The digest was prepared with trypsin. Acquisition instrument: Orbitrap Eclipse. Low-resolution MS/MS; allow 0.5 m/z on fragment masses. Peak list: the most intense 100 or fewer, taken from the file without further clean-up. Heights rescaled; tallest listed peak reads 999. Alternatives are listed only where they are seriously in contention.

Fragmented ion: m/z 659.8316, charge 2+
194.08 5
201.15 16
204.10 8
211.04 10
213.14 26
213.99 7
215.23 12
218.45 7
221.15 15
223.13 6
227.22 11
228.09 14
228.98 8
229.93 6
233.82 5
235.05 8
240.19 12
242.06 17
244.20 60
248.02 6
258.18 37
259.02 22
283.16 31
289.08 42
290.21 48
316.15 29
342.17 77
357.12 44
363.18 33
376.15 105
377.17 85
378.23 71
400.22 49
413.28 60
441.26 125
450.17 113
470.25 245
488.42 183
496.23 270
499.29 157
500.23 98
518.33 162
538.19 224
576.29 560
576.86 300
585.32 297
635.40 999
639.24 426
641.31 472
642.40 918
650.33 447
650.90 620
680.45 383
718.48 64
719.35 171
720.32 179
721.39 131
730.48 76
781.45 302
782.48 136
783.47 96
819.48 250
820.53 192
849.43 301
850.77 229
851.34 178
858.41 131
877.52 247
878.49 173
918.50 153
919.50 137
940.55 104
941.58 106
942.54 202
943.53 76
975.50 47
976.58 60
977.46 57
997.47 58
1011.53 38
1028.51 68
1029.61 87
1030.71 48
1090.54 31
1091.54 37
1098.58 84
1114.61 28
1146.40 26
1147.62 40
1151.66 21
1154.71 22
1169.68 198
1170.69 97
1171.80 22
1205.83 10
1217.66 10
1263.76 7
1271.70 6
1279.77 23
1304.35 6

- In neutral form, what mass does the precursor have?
  That works out to 1317.649 Da: (m/z − 1.00728) × 2.

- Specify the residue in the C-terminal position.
  M, methionine.

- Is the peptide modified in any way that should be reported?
  No, nothing to report.

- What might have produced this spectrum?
  1. VIEQPITSETAM (99%)

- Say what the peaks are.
  y5 = 538.19, y6 +T = 639.24, y8 +PI = 849.43, b2 +VI = 213.14, b3 +E = 342.17, b4 +Q = 470.25, b6 +PI = 680.45, b7 +T = 781.45, b9 +SE = 997.47, b10 +T = 1098.58, b11 +A = 1169.68, b11-H2O = 1151.66, prec-H2O 2+ = 650.90, b7 13C = 782.48, b11 13C = 1170.69